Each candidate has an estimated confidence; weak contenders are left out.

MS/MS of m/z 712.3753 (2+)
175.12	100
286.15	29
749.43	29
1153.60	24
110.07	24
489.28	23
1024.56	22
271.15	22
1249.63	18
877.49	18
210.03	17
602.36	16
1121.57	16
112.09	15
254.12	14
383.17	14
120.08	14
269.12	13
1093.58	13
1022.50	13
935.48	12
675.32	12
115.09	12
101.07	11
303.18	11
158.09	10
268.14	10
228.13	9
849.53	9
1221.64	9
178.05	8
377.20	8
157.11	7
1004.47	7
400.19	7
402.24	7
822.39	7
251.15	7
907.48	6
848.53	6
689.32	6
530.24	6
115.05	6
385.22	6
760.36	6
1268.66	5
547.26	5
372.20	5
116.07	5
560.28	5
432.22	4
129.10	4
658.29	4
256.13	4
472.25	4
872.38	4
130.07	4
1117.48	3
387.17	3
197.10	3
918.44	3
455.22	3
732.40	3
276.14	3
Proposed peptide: GGREFQFLSVQR
Reliability: 0.99
Elemental formula: C63H98N20O18
Precursor mass error: -0.5 ppm
Explained intensity: 75%
Cleavages seen: 10 of 11
Measured neutral mass: 1422.736 Da
Order taken from the database: none
Fragment matches:
- imm Q, 101.07
- imm R-NH3, 112.09
- b2, 115.05
- imm F, 120.08
- y1-H2O, 157.11
- y1-NH3, 158.09
- y1, 175.12
- internal-VQ, 228.13
- b3-NH3, 254.12
- b3, 271.15
- internal-FQ, 276.14
- y2-NH3, 286.15
- y2, 303.18
- a4, 372.20
- b4-NH3, 383.17
- y3-NH3, 385.22
- b4, 400.19
- y3, 402.24
- y4-NH3, 472.25
- y4, 489.28
- b5-NH3, 530.24
- b5, 547.26
- y5, 602.36
- b6-NH3, 658.29
- b6, 675.32
- y6-NH3, 732.40
- y6, 749.43
- b7, 822.39
- y7, 877.49
- a8, 907.48
- b8, 935.48
- b9, 1022.50
- y8, 1024.56
- a10, 1093.58
- b10, 1121.57
- y9, 1153.60
- a11, 1221.64
- b11, 1249.63

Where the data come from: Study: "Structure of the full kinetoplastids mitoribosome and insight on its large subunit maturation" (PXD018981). Organisms in this study: Leishmania tarentolae and Trypanosoma cruzi cruzi. Proteins were proteolysed with trypsin. MS instrument: Q Exactive | fragmentation: HCD.